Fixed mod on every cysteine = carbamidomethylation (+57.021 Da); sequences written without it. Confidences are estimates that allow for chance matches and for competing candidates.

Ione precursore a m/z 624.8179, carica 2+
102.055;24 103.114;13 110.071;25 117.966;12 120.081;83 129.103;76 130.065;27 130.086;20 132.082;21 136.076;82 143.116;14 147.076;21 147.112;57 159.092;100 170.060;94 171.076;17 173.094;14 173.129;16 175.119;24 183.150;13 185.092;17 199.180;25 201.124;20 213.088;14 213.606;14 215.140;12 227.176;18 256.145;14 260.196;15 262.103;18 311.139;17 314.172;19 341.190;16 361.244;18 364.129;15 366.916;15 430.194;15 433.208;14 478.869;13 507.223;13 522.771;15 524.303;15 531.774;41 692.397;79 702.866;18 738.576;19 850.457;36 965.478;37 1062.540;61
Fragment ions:
y1-H2O	129.103
y1-NH3	130.086
Y immonium	136.076
y1	147.112
W immonium	159.092
int(PD-CO)	185.092
int(PD)	213.088
int(TI)	215.140
a2	256.145
y2	260.196
y3	361.244
int(TPAY)	433.208
y10-H2O++	522.771
y4	524.303
y10++	531.774
y6	692.397
y8	850.457
y9	965.478
y10	1062.540
Suggested sequence: WPDGTPAYTIK (secure)
Modifications: none
Calculated mass: 1247.6186 Da
Error: +2.1 ppm
Share of listed intensity explained: 52%
Neutral mass: 1247.621 Da

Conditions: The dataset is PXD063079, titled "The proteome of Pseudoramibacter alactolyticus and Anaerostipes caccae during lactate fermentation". The study covers Anaerostipes caccae and Pseudoramibacter alactolyticus. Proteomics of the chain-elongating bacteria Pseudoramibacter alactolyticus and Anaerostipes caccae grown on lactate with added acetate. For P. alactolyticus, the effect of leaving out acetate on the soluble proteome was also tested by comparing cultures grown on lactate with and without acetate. Sample conditions: material: cells; time: mid-exponential phase. The protein sample was treated with trypsin for digestion. Mass spectrometer: Q Exactive. Fragmentation method: HCD.